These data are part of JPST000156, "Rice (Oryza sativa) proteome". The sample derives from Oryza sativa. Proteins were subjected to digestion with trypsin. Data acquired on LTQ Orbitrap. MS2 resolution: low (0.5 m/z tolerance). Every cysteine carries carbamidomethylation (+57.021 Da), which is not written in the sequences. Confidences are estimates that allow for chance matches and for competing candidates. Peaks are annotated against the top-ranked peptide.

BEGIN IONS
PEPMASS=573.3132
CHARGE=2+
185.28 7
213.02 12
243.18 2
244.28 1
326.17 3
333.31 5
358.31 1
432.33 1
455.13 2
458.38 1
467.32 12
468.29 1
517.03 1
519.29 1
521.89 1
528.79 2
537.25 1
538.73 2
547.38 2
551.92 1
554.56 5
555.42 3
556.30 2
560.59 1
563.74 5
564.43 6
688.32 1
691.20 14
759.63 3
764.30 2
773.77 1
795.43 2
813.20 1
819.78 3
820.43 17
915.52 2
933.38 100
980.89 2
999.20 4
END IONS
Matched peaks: y6 691.20; y7 +E 820.43; y8 +L 933.38; y8^2+ 467.32; b2 +LV 213.02; b3 +L 326.17; b4 +E 455.13; precursor-18^2+ 564.43
Match: LVLEDGSVWK
Assignment confidence: 99%
Also possible: none in contention
Mass error: -0.9 ppm
Intensity explained: 71%
Bond coverage: 3 of 9
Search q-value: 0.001
Precursor neutral mass: 1144.612 Da
Residues the ladder does not order: L1-V2, D5-K10